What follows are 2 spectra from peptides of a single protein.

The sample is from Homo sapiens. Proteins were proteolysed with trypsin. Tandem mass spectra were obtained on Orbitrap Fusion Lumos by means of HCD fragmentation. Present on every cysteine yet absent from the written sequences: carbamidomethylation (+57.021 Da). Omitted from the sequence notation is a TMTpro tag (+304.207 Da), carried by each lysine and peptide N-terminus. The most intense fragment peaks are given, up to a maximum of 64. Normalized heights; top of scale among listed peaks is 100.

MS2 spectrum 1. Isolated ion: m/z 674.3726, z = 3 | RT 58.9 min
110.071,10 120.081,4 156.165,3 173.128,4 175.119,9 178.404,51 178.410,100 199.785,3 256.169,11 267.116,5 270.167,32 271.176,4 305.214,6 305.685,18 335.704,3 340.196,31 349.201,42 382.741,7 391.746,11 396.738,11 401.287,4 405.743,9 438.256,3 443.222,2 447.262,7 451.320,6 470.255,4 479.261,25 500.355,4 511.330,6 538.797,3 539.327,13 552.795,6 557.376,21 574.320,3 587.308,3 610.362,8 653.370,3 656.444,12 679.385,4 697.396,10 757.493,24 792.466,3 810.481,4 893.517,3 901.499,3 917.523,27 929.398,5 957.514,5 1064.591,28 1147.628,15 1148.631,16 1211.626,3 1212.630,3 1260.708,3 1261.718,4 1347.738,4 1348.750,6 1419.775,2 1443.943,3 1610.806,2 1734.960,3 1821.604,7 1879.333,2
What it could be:
* PHASIM[Oxidation]FCTVGVLLR 0.99
Fragment annotation:
110.071,10[imm H] 120.081,4[imm F] 156.165,3[unassigned] 173.128,4[unassigned] 175.119,9[y1] 178.404,51[unassigned] 178.410,100[unassigned] 199.785,3[unassigned] 256.169,11[unassigned] 267.116,5[unassigned] 270.167,32[b2(2+)] 271.176,4[y2-NH3] 305.214,6[whole tag] 305.685,18[b3(2+)] 335.704,3[unassigned] 340.196,31[b4-H2O(2+)] 349.201,42[b4(2+)] 382.741,7[unassigned] 391.746,11[unassigned] 396.738,11[b5-H2O(2+)] 401.287,4[y3] 405.743,9[b5(2+)] 438.256,3[unassigned] 443.222,2[unassigned] 447.262,7[unassigned] 451.320,6[unassigned] 470.255,4[b6-H2O(2+)] 479.261,25[b6(2+)] 500.355,4[y4] 511.330,6[a2] 538.797,3[unassigned] 539.327,13[b2] 552.795,6[b7(2+)] 557.376,21[y5] 574.320,3[unassigned] 587.308,3[unassigned] 610.362,8[b3] 653.370,3[unassigned] 656.444,12[y6] 679.385,4[b4-H2O] 697.396,10[b4] 757.493,24[y7] 792.466,3[b5-H2O] 810.481,4[b5] 893.517,3[b6-CH4SO] 901.499,3[unassigned] 917.523,27[y8] 929.398,5[unassigned] 957.514,5[b6] 1064.591,28[y9] 1147.628,15[y10-CH4SO] 1148.631,16[y10-CH4SO M+1] 1211.626,3[y10] 1212.630,3[y10 M+1] 1260.708,3[y11-CH4SO] 1261.718,4[y11-CH4SO M+1] 1347.738,4[y12-CH4SO] 1348.750,6[y12-CH4SO M+1] 1419.775,2[unassigned] 1443.943,3[unassigned] 1610.806,2[unassigned] 1734.960,3[unassigned] 1821.604,7[unassigned] 1879.333,2[unassigned]

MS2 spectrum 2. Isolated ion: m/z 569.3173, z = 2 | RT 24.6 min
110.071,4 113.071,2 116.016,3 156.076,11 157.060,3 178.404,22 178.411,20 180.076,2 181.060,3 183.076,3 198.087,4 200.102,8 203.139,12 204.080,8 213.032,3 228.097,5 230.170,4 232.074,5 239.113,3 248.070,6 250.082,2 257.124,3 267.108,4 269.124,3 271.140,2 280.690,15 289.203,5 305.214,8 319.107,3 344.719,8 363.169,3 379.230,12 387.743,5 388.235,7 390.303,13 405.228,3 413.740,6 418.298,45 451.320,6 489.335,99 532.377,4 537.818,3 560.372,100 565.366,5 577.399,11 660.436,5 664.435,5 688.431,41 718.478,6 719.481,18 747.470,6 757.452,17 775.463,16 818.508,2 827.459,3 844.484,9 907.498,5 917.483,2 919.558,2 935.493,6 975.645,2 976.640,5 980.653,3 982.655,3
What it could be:
* LAAQSCAL 0.99
Fragment annotation:
110.071,4[unassigned] 113.071,2[unassigned] 116.016,3[unassigned] 156.076,11[unassigned] 157.060,3[unassigned] 178.404,22[unassigned] 178.411,20[unassigned] 180.076,2[unassigned] 181.060,3[unassigned] 183.076,3[unassigned] 198.087,4[unassigned] 200.102,8[int(AQ)] 203.139,12[y2] 204.080,8[int(CA-CO)] 213.032,3[unassigned] 228.097,5[unassigned] 230.170,4[unassigned] 232.074,5[int(CA)] 239.113,3[unassigned] 248.070,6[int(SC)] 250.082,2[unassigned] 257.124,3[unassigned] 267.108,4[unassigned] 269.124,3[unassigned] 271.140,2[int(AAQ)] 280.690,15[unassigned] 289.203,5[unassigned] 305.214,8[whole tag] 319.107,3[int(SCA)] 344.719,8[unassigned] 363.169,3[y3] 379.230,12[unassigned] 387.743,5[unassigned] 388.235,7[unassigned] 390.303,13[a1] 405.228,3[unassigned] 413.740,6[unassigned] 418.298,45[b1] 451.320,6[unassigned] 489.335,99[b2] 532.377,4[a3] 537.818,3[unassigned] 560.372,100[b3] 565.366,5[unassigned] 577.399,11[unassigned] 660.436,5[a4] 664.435,5[unassigned] 688.431,41[b4] 718.478,6[unassigned] 719.481,18[unassigned] 747.470,6[a5] 757.452,17[b5-H2O] 775.463,16[b5] 818.508,2[unassigned] 827.459,3[unassigned] 844.484,9[unassigned] 907.498,5[a6] 917.483,2[b6-H2O] 919.558,2[unassigned] 935.493,6[b6] 975.645,2[unassigned] 976.640,5[unassigned] 980.653,3[unassigned] 982.655,3[unassigned]

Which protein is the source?
ATP-dependent RNA helicase A (DHX9, Q08211).

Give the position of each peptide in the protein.
LAAQSCAL (237-244), PHASIMFCTVGVLLR (482-496).

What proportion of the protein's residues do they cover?
23 of 1270 residues; coverage 2%.